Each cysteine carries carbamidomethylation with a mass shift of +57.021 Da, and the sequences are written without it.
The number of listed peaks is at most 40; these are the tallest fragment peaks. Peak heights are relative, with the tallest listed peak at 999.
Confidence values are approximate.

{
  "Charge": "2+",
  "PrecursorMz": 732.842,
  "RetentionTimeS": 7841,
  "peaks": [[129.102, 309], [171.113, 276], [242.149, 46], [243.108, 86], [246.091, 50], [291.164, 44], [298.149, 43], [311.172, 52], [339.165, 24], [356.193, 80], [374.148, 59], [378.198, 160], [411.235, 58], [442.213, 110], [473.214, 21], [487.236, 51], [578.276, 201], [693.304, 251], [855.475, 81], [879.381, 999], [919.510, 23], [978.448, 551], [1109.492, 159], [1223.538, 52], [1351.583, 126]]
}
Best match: IGANMVWDAESSGK
Assignment confidence: 0.99
Other contenders: none
Chemical formula: C62H97N17O22S
Calculated mass: 1463.6715 Da
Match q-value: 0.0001
Source protein: Cysteine synthase (cysK, Q88E95)
Location: 47-60
Organism: Pseudomonas putida
Peak identities: 129.10 y1-H2O | 171.11 b2 | 242.15 b3 | 243.11 GAN internal | 246.09 NM internal | 291.16 y3 | 339.17 b4-NH3 | 356.19 b4 | 374.15 GANM internal | 378.20 y4 | 487.24 b5 | 578.28 y6 | 693.30 y7 | 879.38 y8 | 978.45 y9 | 1109.49 y10 | 1223.54 y11 | 1351.58 y13

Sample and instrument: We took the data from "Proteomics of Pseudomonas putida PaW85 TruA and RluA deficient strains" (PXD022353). Sample organism: Pseudomonas putida KT2440. Recorded for this sample: strain: PaW85 (KT2440 isogenic); material: whole cells; genotype: truA deletion; medium: M9 glucose + casamino acids; time: mid-log phase. Peptides were generated by digestion with trypsin. The spectra were recorded on LTQ Orbitrap XL.